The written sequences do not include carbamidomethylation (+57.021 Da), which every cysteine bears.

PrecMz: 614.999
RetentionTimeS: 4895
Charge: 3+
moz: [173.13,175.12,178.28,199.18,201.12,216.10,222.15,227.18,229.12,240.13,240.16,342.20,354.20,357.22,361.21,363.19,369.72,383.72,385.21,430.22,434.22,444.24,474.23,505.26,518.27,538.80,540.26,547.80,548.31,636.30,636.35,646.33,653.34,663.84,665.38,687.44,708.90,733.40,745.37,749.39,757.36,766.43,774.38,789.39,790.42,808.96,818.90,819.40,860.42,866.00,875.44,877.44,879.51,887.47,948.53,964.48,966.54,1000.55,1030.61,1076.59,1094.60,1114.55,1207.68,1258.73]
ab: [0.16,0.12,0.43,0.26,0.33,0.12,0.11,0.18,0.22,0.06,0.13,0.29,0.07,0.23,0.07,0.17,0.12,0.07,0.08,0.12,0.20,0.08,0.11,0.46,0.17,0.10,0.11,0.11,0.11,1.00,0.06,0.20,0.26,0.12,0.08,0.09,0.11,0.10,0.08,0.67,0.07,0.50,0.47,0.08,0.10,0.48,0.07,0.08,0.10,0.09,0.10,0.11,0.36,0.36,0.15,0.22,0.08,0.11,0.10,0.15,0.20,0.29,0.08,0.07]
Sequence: TGIMHLLLSQLMAASEK (near certain)
PTMs: none
Calculated monoisotopic mass: 1841.9743 Da
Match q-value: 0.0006
Protein match: E3 ubiquitin-protein ligase TOM1 (TOM1, Q03280)
Protein positions: 1610-1626
Measured neutral mass: 1841.975 Da
Order not shown by the fragments: T1-H5, S15-K17
Peak annotations:
173.13 internal LS-CO
199.18 internal LL-CO
201.12 internal LS
216.10 internal SQ
227.18 internal LL
363.19 y3
383.72 b7++
430.22 y8-H2O++
434.22 y4
474.23 y9-NH3++
505.26 y5
538.80 b10-H2O++
540.26 b5
547.80 b10++
548.31 b10++ M+1
636.30 y6
653.34 b6
749.39 y7
766.43 b7
860.42 y8-NH3
877.44 y8
879.51 b8
948.53 b9-H2O
964.48 y9
966.54 b9
1076.59 b10-H2O
1094.60 b10
1207.68 b11

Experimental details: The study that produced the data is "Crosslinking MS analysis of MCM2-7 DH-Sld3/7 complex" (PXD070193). The sample was sourced from Saccharomyces cerevisiae. Sample details: run type: fraction series; material: purified MCM2-7 double hexamer-Sld3/Sld7 protein complex; treatment: BS3 crosslinking; dose: 5 mM BS3; extract: tryptic peptides, size exclusion enriched crosslinked peptides; fraction: SEC fraction 8. Peptides were generated by digestion with trypsin. The measurements were made on Orbitrap Fusion Lumos.